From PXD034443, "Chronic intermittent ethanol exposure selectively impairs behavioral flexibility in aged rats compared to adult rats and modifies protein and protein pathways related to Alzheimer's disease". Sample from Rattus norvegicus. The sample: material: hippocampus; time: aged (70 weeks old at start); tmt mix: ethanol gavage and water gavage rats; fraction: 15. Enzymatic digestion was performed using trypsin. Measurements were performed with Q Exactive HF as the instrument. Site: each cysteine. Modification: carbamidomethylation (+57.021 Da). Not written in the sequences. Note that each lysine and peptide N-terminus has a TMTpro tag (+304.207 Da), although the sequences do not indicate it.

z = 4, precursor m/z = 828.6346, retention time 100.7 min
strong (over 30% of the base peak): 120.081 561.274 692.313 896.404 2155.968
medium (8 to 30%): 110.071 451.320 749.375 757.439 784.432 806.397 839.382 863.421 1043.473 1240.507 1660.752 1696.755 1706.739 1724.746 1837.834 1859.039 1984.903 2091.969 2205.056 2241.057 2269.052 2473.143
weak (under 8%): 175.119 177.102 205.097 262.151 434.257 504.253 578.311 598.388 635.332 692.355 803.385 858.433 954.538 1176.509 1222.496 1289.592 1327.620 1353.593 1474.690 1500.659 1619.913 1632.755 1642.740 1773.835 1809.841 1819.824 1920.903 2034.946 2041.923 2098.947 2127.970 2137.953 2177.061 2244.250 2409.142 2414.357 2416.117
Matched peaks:
- 175.12: y1
- 262.15: y2
- 504.25: y4
- 561.27: y5
- 692.31: y6
- 839.38: y7
- 896.40: y8
- 1043.47: y9
- 1327.62: y13
- 1474.69: y14
- 434.26: b1
- 578.31: b3
- 635.33: b4
- 692.36: b5
- 749.38: b6
- 806.40: b7
- 863.42: b8
- 1240.51: b11
- 1353.59: b12
- 1500.66: b13
- 1724.75: b15
- 1837.83: b16
- 1984.90: b17
- 2041.92: b18
- 2098.95: b19
- 2155.97: b20
- 2269.05: b21
- 2416.12: b22
- 2473.14: b23
- 1176.51: b11-CH4SO
- 1222.50: b11-H2O
- 1289.59: b12-CH4SO
- 1660.75: b15-CH4SO
- 1706.74: b15-H2O
- 1773.84: b16-CH4SO
- 1819.82: b16-H2O
- 1920.90: b17-CH4SO
- 2034.95: b19-CH4SO
- 2091.97: b20-CH4SO
- 2137.95: b20-H2O
- 2205.06: b21-CH4SO
- 2409.14: b23-CH4SO
- 1696.76: a15
- 1809.84: a16
- 2127.97: a20
- 2241.06: a21
- 177.10: internal-FG-CO
- 205.10: internal-FG
- 110.07: immonium H
- 120.08: immonium F
Likeliest peptide: EGSGGGGGM(ox)DDIFSHIFGGGLFGFMGNQSR - 99%
Calculated mass: 3310.5096 Da
Mass error: -0.1 ppm
Bond coverage: 24 of 29
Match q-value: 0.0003
Source protein: DnaJ homolog subfamily A member 2 (Dnaja2, O35824)
Organism: Rattus norvegicus
Residues the ladder does not order: G2-S3, M9-D11, S14-H15, N27-Q28